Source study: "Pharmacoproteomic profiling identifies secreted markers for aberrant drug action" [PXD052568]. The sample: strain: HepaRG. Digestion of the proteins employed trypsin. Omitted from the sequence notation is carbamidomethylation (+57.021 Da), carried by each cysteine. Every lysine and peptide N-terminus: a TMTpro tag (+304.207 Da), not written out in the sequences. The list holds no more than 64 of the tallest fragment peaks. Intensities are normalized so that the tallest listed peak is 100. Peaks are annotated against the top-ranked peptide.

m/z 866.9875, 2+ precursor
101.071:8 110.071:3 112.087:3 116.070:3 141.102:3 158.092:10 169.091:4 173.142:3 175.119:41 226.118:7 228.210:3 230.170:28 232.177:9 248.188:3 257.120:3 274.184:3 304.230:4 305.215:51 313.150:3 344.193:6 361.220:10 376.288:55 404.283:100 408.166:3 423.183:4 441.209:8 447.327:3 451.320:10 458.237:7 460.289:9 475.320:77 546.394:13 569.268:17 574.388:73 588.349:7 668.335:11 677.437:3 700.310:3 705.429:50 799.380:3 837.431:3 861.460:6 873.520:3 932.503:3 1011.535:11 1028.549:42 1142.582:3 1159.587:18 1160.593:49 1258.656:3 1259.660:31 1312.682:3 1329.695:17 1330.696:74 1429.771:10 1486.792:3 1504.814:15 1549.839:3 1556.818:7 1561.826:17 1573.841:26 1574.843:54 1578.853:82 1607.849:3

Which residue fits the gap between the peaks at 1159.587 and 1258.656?
Gap 99.069: valine (V), residue mass 99.068.

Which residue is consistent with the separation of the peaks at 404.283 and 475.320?
The interval measures 71.037 and matches alanine (A), residue mass 71.037.

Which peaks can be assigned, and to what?
y1 +R (175.119); y3 +SV (361.220); y4 +V (460.289); y5 +Q (588.349); y10 (1028.549); y11 +M (1159.587); y12 +V (1258.656); y13 +A (1329.695); b1 +V (404.283); b2 +A (475.320); b3 +V (574.388); b4 +M (705.429); b6 +PA (873.520); y1-NH3 (158.092); y3-NH3 (344.193); a1 (376.288); a2 (447.327); a3 (546.394); a4 (677.437); PAG internal (226.118); PAGS internal (313.150); PAGSQ internal (441.209); PAGSQQ internal (569.268); imm. Q (101.071); imm. R-NH3 (112.087); tag ion (305.215)

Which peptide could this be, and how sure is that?
1. VAVMPAGSQQVSVR (confident)

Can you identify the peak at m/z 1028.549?
mz=1028.549; ion=y10; description=the last 10 residues (PAGSQQVSVR), charge 1+

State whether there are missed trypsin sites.
None present.

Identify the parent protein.
Starch-binding domain-containing protein 1 (STBD1, O95210), residues 254 to 267.